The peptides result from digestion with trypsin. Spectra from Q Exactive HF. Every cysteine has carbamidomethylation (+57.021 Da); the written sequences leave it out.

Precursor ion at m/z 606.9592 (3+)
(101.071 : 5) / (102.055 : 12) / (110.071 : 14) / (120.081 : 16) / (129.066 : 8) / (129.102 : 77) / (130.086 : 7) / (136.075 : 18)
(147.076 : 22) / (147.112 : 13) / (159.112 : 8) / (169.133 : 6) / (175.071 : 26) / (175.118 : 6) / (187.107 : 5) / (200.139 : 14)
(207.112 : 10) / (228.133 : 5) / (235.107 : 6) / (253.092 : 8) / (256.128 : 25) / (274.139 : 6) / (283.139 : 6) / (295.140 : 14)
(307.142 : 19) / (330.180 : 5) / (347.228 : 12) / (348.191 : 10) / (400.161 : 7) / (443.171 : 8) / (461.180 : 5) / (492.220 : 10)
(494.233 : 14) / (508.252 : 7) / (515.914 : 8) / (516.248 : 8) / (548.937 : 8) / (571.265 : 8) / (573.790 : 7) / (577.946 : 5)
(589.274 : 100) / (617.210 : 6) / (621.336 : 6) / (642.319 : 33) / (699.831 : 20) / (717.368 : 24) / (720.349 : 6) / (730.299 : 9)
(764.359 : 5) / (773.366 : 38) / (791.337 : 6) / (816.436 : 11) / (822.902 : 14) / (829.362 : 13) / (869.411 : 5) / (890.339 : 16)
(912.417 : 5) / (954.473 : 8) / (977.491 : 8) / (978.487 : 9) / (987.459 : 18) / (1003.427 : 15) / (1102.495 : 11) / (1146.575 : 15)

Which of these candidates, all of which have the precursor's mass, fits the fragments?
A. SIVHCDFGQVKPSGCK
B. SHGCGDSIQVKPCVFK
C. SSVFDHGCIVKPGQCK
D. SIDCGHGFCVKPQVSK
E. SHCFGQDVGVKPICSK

Answer: C (SSVFDHGCIVKPGQCK). b and y ions matched to peaks: 2 for A, 1 for B, 18 for C, 1 for D and 1 for E.

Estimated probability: 99%
Fragment ions: 147.11 -> y1, 307.14 -> y2, 492.22 -> y4, 589.27 -> y5, 295.14 -> y5++, 717.37 -> y6, 816.44 -> y7, 1146.58 -> y10, 573.79 -> y10++, 642.32 -> y11++, 699.83 -> y12++, 773.37 -> y13++, 515.91 -> y13+++, 822.90 -> y14++, 548.94 -> y14+++, 577.95 -> y15+++, 175.07 -> b2, 274.14 -> b3, 890.34 -> b8, 1003.43 -> b9, 1102.50 -> b10, 129.10 -> y1-H2O, 130.09 -> y1-NH3, 764.36 -> y13-H2O++, 256.13 -> b3-H2O, 147.08 -> a2, 159.11 -> internal-SV-CO, 187.11 -> internal-SV, 253.09 -> internal-DH, 283.14 -> internal-PGQ, 400.16 -> internal-FDH, 443.17 -> internal-PGQC, 101.07 -> imm(Q), 110.07 -> imm(H), 120.08 -> imm(F), 516.25 -> y13+++ isotope